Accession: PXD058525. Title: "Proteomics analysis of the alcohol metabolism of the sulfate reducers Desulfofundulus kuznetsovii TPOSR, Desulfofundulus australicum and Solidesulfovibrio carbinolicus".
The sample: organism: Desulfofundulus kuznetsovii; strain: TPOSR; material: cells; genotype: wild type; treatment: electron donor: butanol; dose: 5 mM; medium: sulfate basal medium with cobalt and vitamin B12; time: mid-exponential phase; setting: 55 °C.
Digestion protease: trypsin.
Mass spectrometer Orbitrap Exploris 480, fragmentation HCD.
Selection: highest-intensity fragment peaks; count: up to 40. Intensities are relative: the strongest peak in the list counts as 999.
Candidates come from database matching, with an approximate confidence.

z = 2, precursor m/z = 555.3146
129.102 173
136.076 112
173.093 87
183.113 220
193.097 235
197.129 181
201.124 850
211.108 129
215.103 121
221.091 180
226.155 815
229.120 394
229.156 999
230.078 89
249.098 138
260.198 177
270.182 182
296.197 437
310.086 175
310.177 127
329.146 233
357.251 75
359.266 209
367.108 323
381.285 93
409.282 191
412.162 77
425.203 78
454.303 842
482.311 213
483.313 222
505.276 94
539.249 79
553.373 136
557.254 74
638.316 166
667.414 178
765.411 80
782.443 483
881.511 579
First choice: EVVDNVPKPI - high, 99%
Modified residues: none
Formula: C50H84N12O16
Precursor mass error: +1.6 ppm
Explained intensity: 65%
Neutral mass: 1108.615 Da
Peptide ends: one end was not made by the enzyme
Stretches of unproven order: E1-V2, P9-I10
Peak identities:
129.102 173 ?
136.076 112 ?
173.093 87 ?
183.113 220 ?
193.097 235 ?
197.129 181 internal-VP
201.124 850 a2
211.108 129 b2-H2O
215.103 121 internal-VD
221.091 180 ?
226.155 815 internal-PK
229.120 394 b2
229.156 999 y2
230.078 89 internal-DN
249.098 138 ?
260.198 177 ?
270.182 182 ?
296.197 437 ?
310.086 175 ?
310.177 127 b3-H2O
329.146 233 internal-VDN
357.251 75 y3
359.266 209 ?
367.108 323 ?
381.285 93 ?
409.282 191 ?
412.162 77 ?
425.203 78 b4-H2O
454.303 842 y4
482.311 213 ?
483.313 222 ?
505.276 94 ?
539.249 79 b5-H2O
553.373 136 y5
557.254 74 b5
638.316 166 b6-H2O
667.414 178 y6
765.411 80 y7-NH3
782.443 483 y7
881.511 579 y8